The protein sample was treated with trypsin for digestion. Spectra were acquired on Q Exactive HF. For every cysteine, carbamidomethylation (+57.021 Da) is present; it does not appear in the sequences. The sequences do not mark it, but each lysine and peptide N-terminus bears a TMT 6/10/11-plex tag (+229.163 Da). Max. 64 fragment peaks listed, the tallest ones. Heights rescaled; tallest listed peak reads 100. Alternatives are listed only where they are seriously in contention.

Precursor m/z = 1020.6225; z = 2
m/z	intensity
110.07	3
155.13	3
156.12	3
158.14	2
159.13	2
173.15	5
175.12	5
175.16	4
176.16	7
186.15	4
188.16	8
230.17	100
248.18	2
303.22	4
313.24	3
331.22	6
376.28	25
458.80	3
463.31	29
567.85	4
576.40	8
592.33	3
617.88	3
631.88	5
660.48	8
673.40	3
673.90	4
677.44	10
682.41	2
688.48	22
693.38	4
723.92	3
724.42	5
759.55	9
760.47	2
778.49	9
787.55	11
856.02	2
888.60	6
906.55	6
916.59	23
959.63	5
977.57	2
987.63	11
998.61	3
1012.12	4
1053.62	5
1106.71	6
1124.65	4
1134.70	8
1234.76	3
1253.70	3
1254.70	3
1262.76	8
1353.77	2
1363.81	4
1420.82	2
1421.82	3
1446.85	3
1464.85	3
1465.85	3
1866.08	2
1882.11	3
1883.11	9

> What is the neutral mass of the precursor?
The calculation (m/z − 1.00728) × 2 returns 2039.230 Da.

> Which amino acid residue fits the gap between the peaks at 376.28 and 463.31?
Gap 87.03: serine (S), residue mass 87.03.

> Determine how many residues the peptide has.
A total of 12 residues.

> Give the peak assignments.
376.28 = y1 | 463.31 = y2 | 576.40 = y3 | 677.44 = y4 | 778.49 = y5 | 906.55 = y6 | 1053.62 = y7 | 1124.65 = y8 | 1253.70 = y9 | 331.22 = b1 | 688.48 = b2 | 787.55 = b3 | 916.59 = b4 | 987.63 = b5 | 1134.70 = b6 | 567.85 = b6 2+ | 1262.76 = b7 | 631.88 = b7 2+ | 1363.81 = b8 | 682.41 = b8 2+ | 1464.85 = b9 | 673.40 = b8-H2O 2+ | 1446.85 = b9-H2O | 723.92 = b9-H2O 2+ | 303.22 = a1 | 660.48 = a2 | 759.55 = a3 | 888.60 = a4 | 959.63 = a5 | 1234.76 = a7 | 1012.12 = p-NH3 2+ | 230.17 = cleaved tag | 673.90 = b8-H2O 2+ isotope | 724.42 = b9-H2O 2+ isotope | 1254.70 = y9 isotope | 1465.85 = b9 isotope

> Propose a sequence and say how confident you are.
TKVEAFQTTISK
Probability correct: 0.99